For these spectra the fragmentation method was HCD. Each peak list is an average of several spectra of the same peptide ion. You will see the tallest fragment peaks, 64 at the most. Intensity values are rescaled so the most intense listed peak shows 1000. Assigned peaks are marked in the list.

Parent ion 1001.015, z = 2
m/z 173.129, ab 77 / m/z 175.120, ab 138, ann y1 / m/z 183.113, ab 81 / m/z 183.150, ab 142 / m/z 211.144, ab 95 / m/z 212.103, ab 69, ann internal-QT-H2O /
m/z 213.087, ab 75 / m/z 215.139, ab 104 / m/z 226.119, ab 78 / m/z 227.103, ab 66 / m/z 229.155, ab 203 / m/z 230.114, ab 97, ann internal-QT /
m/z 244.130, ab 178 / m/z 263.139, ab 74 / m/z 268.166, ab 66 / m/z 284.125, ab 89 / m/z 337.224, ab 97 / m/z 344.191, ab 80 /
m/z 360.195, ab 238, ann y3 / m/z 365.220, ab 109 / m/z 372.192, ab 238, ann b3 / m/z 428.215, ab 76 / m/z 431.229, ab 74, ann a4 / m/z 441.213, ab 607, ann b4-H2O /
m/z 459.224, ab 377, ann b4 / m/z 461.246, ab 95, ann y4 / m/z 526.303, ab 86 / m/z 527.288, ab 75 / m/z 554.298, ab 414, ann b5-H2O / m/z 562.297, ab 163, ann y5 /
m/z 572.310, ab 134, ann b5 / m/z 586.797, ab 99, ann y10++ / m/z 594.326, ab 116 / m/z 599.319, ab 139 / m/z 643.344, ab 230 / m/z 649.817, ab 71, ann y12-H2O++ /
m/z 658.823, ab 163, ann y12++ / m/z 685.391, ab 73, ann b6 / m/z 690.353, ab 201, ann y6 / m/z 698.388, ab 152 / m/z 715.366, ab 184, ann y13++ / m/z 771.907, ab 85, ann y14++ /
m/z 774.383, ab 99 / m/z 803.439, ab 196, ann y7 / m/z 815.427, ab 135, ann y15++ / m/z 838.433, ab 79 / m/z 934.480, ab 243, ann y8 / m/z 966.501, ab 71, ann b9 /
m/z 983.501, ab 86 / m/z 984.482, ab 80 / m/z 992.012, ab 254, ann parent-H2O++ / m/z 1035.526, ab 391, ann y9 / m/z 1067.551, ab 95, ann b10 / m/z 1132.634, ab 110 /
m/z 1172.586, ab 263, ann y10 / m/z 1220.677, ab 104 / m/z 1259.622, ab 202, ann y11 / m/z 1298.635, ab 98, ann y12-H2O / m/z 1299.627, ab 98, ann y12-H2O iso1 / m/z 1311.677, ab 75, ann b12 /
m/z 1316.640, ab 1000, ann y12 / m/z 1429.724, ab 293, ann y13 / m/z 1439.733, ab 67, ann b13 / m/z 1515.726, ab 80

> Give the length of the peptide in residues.
Number of residues: 18.

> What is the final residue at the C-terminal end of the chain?
Arginine [R].

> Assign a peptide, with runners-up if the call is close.
Q(-17.03)FLSLIGSHTMLQTTANR [99%]